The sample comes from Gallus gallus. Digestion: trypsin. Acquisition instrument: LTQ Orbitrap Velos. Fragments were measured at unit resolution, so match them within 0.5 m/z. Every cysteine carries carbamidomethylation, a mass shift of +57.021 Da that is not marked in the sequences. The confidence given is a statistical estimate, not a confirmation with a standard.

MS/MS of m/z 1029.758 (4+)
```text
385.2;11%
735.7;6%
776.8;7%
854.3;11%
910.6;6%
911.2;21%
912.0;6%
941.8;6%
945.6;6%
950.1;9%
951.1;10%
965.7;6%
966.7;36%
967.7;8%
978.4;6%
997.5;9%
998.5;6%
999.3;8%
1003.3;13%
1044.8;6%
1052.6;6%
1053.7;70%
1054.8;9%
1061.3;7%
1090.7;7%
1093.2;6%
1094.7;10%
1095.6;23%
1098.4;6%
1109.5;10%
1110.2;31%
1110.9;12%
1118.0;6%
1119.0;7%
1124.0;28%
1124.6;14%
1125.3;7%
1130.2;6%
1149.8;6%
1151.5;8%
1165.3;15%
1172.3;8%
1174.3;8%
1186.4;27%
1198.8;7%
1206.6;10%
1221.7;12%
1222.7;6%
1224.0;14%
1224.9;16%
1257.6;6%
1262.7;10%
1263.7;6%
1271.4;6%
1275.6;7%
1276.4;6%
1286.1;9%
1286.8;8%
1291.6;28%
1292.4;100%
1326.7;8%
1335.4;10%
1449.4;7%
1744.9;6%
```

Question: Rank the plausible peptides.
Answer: LMSDDWSTERPFTGFQLGDILNIQAEVSTENHVPLR (prob. 98%)

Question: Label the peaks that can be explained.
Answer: y3 = 385.2, y15++ = 854.3, y16++ = 910.6, b16++ = 950.1, y9 = 1052.6, y29+++ = 1094.7, y20++ = 1109.5, y30+++ = 1124.0, y10 = 1151.5, b10 = 1221.7, b10 isotope = 1222.7, y32+++ = 1224.0, b22++ or y11-H2O = 1262.7, y23++ = 1275.6, y34+++ = 1291.6, y35+++ = 1335.4

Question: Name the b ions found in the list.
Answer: b10 and b16.

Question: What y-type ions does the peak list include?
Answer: y3, y9, y10, y15, y16, y20, y23, y29, y30, y32, y34 and y35.

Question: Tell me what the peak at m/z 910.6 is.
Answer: The identity of the m/z 910.6 peak is y16++: the last 16 residues (LNIQAEVSTENHVPLR), charge 2+.